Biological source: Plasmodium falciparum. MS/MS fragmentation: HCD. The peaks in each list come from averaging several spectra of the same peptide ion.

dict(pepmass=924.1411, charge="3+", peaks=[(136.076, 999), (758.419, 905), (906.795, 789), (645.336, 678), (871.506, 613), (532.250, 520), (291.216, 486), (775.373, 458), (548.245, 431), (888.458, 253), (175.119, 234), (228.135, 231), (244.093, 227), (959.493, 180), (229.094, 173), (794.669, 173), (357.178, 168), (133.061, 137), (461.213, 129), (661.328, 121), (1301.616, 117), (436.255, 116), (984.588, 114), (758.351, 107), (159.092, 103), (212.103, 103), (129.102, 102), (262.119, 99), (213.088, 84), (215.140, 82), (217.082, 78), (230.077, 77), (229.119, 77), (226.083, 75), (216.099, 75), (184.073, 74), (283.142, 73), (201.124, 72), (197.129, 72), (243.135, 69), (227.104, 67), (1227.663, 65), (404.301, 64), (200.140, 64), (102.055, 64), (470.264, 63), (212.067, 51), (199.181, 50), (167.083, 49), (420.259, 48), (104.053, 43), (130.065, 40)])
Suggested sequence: [iTRAQ4plex]-GSNEILLLENIENNNAINISGNDR (prob. 99%)
Molecular formula: C112[13C]3H192N35[15N]O43; Monoisotopic mass: 2769.4015 Da; Share of listed intensity explained: 62%
Peaks accounted for: 102.055 imm E, 175.119 y1, 200.140 int NI-CO, 201.124 int IS, 215.140 int EI-CO, 216.099 int NE-CO, 226.083 int NE-H2O, 228.135 int NI, 229.094 int NN, 230.077 int ND, 243.135 int EI, 244.093 int NE, 357.178 int NEI, 461.213 y4, 470.264 int NEIL, 532.250 b4, 548.245 y5, 645.336 b5, 661.328 y6, 758.351 y7-NH3, 758.419 b6, 775.373 y7, 871.506 b7, 888.458 y8, 959.493 y9, 984.588 b8, 1227.663 b10, 1301.616 y12